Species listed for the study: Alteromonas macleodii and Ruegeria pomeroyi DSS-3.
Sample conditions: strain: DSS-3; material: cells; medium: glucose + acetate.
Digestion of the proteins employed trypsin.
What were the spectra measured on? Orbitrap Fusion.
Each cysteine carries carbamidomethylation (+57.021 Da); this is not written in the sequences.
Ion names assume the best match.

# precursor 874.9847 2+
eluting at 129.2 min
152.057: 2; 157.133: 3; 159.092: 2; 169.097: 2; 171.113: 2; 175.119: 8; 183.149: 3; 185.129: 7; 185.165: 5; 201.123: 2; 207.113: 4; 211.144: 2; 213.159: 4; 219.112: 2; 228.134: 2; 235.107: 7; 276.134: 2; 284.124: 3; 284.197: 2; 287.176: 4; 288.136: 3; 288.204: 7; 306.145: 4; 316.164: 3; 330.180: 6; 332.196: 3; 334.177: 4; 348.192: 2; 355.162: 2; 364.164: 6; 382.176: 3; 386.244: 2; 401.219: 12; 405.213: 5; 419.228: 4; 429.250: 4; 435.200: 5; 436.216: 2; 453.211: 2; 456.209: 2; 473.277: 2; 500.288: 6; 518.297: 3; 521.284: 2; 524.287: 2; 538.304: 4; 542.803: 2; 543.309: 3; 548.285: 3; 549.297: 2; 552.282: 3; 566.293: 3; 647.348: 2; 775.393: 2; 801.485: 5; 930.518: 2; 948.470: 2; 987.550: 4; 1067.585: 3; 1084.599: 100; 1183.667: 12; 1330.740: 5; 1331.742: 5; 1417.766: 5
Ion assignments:
157.133	a2
175.119	y1
185.129	b2
185.165	internal LV-CO
207.113	internal FS-CO
213.159	internal LV
219.112	internal AF
235.107	internal FS
284.124	internal PGE
288.136	internal AFS-H2O
288.204	y2
306.145	internal AFS
316.164	internal SFV-H2O
332.196	b3
334.177	internal SFV
355.162	internal PGEA
364.164	internal FSF-H2O
382.176	internal FSF
401.219	b4-H2O
419.228	b4
453.211	internal AFSF
456.209	internal PGEAT
538.304	a5
542.803	y10++
543.309	y10++ isotope
548.285	b5-H2O
566.293	b5
647.348	b6-H2O
801.485	y7
930.518	y8
987.550	y9
1084.599	y10
1183.667	y11
1330.740	y12
1331.742	y12 isotope
1417.766	y13
Hits:
#1 LAFSFVPGEATLVELR [high, 99%]
Chemical formula: C82H129N19O23 | Monoisotopic mass: 1747.9509 Da | Precursor mass error: +2.3 ppm | Bond coverage: 10 of 15 | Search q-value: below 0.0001 | Order taken from the database: L1-A2, A10-E14